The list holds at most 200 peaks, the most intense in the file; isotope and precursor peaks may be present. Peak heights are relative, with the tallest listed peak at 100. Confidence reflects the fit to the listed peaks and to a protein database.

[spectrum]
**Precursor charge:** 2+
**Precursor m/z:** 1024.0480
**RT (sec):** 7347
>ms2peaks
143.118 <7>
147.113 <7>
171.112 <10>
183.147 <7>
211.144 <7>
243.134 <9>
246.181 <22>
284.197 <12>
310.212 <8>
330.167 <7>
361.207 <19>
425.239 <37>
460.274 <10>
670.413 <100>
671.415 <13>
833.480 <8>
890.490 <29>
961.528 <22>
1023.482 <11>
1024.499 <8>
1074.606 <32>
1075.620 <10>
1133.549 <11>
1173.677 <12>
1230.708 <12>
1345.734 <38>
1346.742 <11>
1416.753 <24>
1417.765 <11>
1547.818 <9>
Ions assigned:
m/z 147.11: y1
m/z 246.18: y2
m/z 361.21: y3
m/z 460.27: y4
m/z 670.41: y6
m/z 833.48: y7
m/z 890.49: y8
m/z 961.53: y9
m/z 1074.61: y10
m/z 1173.68: y11
m/z 1230.71: y12
m/z 1345.73: y13
m/z 1416.75: y14
m/z 1547.82: y15
m/z 171.11: b2
m/z 284.20: b3
m/z 143.12: a2
m/z 183.15: internal PI-CO
m/z 211.14: internal PI
m/z 243.13: internal IE
m/z 310.21: internal PIV
m/z 330.17: internal IES
m/z 425.24: internal PIVD
m/z 671.42: y6 isotope
m/z 1346.74: y13 isotope
m/z 1417.77: y14 isotope
Assignment: GLIESMAN[Deamidated]GVLAGYPIVDVK (99%)
PTMs: deamidation on N8
Molecular formula: C92H151N21O29S
Monoisotopic mass: 2046.0707 Da
Intensity explained: 92%
From protein: Elongation factor G (fusA, Q8DVV4)
Protein positions: 543-562
Species: Streptococcus mutans
Precursor neutral mass: 2046.081 Da

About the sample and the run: In terms of species, the sample is from Streptococcus mutans serotype C. Conditions of this sample: material: cytoplasmic membrane; medium: Terleckyj defined medium; genotype: srtA deletion. Digestion: trypsin. The instrument in this experiment was Q Exactive HF.